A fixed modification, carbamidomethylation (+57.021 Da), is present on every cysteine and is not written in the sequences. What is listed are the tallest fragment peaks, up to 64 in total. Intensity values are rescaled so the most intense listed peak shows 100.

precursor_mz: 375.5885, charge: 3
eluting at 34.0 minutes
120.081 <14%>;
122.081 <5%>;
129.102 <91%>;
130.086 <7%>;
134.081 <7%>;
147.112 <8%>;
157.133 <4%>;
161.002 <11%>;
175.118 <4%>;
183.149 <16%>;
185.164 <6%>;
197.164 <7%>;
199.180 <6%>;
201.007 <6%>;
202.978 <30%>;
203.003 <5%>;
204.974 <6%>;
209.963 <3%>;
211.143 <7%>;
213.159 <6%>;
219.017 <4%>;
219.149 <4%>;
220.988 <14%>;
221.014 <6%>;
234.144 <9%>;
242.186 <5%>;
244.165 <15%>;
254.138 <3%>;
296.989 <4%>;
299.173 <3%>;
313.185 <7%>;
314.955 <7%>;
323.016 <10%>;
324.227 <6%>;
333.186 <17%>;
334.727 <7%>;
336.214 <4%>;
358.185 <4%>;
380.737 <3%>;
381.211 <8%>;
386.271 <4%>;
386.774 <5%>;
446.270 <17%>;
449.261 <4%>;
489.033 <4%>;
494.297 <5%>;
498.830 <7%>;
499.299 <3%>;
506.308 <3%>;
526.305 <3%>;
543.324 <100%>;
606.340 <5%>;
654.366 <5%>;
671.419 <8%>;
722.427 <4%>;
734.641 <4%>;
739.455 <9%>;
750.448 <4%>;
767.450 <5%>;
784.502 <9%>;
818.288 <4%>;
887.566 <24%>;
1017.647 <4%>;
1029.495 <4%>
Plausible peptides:
1) KVLLKPLTGR (99%)
Modifications: none
Elemental formula: C52H97N15O12
Precursor mass error: -0.4 ppm
Protein match: RNA pseudouridylate synthase domain-containing protein 1 (RPUSD1, Q9UJJ7)
Protein positions: 163-172
Precursor neutral mass: 1123.744 Da
Residues whose order the peaks leave open: V2-L3, T8-G9
What each peak is:
mz,ion
543.32,y5
446.27,y4
333.19,y3
784.50,y7
671.42,y6
211.14,b2-NH3
498.83,y9(2+)
324.23,b3-NH3
336.21,y6(2+)
175.12,y1

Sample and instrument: The biological source of the sample is Homo sapiens. Detergent lysis, W6/32 anti-HLA class I immunoprecipitation, acid elution, reversed-phase prefractionation pooled into two fractions (odd/even), nano-UPLC-MS/MS on Orbitrap Fusion Lumos, unspecific cleavage, label-free. Sample details: strain: Jurkat; material: cells; health: T-cell acute lymphoblastic leukemia; treatment: lysis with Triton X-100; dose: 0.113% (w/v); detergent concentration: high relative to critical micelle concentration; extract: HLA class I immunoprecipitation (W6/32); fraction: pooled odd fractions. Undigested sample; no protease applied. Data acquired on Orbitrap Fusion Lumos.